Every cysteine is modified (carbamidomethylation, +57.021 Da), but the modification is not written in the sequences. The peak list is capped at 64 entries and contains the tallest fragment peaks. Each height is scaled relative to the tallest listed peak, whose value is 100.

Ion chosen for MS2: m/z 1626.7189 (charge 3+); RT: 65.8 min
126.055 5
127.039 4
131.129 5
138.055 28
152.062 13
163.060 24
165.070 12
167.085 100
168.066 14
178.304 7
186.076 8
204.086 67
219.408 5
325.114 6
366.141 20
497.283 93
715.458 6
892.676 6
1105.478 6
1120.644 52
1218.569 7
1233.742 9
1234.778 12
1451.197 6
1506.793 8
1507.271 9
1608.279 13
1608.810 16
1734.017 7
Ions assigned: [(497.283, "y4"), (1120.644, "y10"), (1233.742, "y11"), (1105.478, "b8"), (1218.569, "b9"), (138.055, "HexNAc fragment oxonium"), (168.066, "HexNAc-2H2O oxonium"), (186.076, "HexNAc-H2O oxonium"), (204.086, "HexNAc oxonium"), (366.141, "HexHexNAc oxonium"), (1506.793, "Y0^2"), (1608.279, "Y1^2")]
Ranking:
- YPQDYQFYIQN(+1864.63)FTALPLNTVVPPQR via the M+1 peak, 0.90
Modified residues: an N-glycan of composition HexNAc2Hex9 on N11
Elemental formula: C212H322N36O94
Precursor neutral mass: 4877.135 Da (M+1 peak)

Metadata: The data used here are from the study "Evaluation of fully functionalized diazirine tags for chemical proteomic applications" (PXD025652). Sampled organism(s): Homo sapiens. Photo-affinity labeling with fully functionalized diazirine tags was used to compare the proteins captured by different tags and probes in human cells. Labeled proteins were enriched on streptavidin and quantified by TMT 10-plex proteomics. Digestion enzyme: trypsin. Instrument: Orbitrap Fusion Lumos, HCD.